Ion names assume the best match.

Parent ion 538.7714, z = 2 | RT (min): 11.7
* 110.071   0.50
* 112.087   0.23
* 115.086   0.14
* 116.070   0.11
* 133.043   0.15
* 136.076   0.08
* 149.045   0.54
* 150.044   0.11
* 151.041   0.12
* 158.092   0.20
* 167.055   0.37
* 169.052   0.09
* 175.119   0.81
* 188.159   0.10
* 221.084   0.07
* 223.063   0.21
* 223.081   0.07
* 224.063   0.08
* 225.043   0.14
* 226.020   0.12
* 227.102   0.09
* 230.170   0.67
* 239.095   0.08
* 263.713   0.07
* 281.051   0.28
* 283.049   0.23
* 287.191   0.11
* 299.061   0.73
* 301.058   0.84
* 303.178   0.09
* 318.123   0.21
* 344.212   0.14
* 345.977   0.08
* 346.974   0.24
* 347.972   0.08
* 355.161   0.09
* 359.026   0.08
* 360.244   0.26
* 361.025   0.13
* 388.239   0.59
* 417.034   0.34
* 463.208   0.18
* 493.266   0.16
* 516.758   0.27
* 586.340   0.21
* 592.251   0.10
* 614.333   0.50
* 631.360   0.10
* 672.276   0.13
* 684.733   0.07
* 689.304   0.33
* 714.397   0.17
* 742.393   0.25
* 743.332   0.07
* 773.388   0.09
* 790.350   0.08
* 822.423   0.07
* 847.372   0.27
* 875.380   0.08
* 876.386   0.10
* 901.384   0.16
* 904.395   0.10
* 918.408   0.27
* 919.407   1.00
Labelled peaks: 175.119 [y1 +R], 463.208 [y3 +QC[+57.0215]], 592.251 [y4 +E], 689.304 [y5 +P], 790.350 [y6 +T], 287.191 [b1 +[+229.1629]-G], 388.239 [b2 +T], 614.333 [b4 +PE], 742.393 [b5 +Q], 158.092 [y1-17], 318.123 [y2-17], 672.276 [y5-17], 360.244 [a2], 586.340 [a4], 714.397 [a5], 355.161 [internal-PEQ], 112.087 [Imm-R-17], 133.043 [Imm-C(cam)], 230.170 [cleaved tag]
Candidate: [+229.1629]-GTPEQC[+57.0215]R 99%
Modifications: a TMT 6/10/11-plex tag on the N-terminus and carbamidomethylation on C6 | Molecular formula: C40[13C]4H74N13[15N]O15S | Calculated mass: 1075.5283 Da | Precursor error: -0.1 ppm | Bonds covered: 6 of 6 | From protein: Serine (or cysteine) peptidase inhibitor, clade B, member 6e (Serpinb6e, I7HJI3) | Residues: 178-184 | Residues the ladder does not order: none

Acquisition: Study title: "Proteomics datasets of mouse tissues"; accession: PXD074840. Sample organism: Mus musculus. enzyme=trypsin. Run on Orbitrap Exploris 240, fragmented with HCD.